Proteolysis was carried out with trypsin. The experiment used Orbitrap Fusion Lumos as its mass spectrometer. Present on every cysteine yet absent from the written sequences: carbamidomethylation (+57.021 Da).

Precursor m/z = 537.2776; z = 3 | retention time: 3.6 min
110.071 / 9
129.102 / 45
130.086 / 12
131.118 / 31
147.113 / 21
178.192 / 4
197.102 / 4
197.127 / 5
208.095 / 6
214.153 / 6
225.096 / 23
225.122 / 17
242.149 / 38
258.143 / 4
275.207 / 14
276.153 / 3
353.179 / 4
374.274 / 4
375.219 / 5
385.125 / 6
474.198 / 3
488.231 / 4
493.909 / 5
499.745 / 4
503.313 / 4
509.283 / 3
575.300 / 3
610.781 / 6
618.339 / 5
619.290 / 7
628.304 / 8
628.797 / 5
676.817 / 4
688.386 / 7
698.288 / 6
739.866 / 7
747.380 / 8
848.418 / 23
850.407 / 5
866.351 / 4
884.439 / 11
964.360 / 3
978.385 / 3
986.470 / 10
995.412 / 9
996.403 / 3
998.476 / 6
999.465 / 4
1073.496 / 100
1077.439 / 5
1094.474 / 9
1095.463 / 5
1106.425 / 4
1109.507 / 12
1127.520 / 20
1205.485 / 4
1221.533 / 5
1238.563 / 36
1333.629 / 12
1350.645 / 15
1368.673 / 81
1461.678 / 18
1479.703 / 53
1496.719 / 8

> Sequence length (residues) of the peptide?
It contains 13 residues.

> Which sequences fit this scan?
{"LQLQENHEDEVKK": "high, 99%"}

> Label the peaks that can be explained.
y11 at 1368.673, y12-NH3 at 1479.703, y1-H2O at 129.102, b2 at 242.149, y10-NH3 at 1238.563, y1 at 147.113, y9 at 1127.520, b2-NH3 at 225.122, y11-H2O at 1350.645, y2 at 275.207, y9-H2O at 1109.507, y1-NH3 at 130.086, y7 at 884.439, imm. H at 110.071, y12 at 1496.719, y6 at 747.380, y10^2 at 628.304, y10-H2O^2 at 619.290, y12-H2O^2 at 739.866, a2 at 214.153, y8 at 998.476, y5 at 618.339, b8-NH3^2 at 488.231, y4 at 503.313, y3 at 374.274, y8^2 at 499.745

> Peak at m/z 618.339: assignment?
m/z 618.339: y5, the last 5 residues (DEVKK), charge 1+.

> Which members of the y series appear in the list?
y1, y2, y3, y4, y5, y6, y7, y8, y9, y10, y11 and y12.